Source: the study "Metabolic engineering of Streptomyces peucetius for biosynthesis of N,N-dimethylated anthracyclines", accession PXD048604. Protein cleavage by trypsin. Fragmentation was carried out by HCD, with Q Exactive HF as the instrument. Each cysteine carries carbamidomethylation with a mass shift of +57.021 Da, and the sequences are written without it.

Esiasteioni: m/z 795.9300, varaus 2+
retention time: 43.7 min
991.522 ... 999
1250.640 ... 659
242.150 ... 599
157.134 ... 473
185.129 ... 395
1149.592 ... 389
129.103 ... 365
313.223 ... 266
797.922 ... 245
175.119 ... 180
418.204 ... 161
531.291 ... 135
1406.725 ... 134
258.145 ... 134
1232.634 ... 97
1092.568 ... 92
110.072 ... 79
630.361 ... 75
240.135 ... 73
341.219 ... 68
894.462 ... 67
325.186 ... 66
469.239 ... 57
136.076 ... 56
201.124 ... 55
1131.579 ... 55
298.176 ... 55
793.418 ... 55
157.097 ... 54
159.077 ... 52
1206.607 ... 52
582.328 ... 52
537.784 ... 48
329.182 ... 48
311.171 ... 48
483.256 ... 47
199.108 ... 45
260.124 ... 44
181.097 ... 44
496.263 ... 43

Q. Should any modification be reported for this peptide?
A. Nope.

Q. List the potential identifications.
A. AIGVTGTPTYVIGGER (confident, 99%)

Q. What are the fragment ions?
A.
int GV-28	129.103
imm. Y	136.076
int GV	157.097
a2	157.134
int TG	159.077
y1	175.119
int TP-18	181.097
b2	185.129
int TP	199.108
int VT	201.124
int GVT-18	240.135
b3	242.150
int GVT	258.145
int TGT	260.124
a4	313.223
b4	341.219
y4	418.204
y9^2	496.263
y5	531.291
y10-18^2	537.784
b7-18	582.328
y6	630.361
y7	793.418
y8	894.462
y9	991.522
y10	1092.568
y11-18	1131.579
y11	1149.592
y12-18	1232.634
y12	1250.640
y14	1406.725

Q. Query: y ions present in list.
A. y1, y4, y5, y6, y7, y8, y9, y10, y11, y12 and y14.

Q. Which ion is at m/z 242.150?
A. For m/z 242.150, the assignment is b3: the first 3 residues (AIG), charge 1+.

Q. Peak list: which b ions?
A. b2, b3 and b4.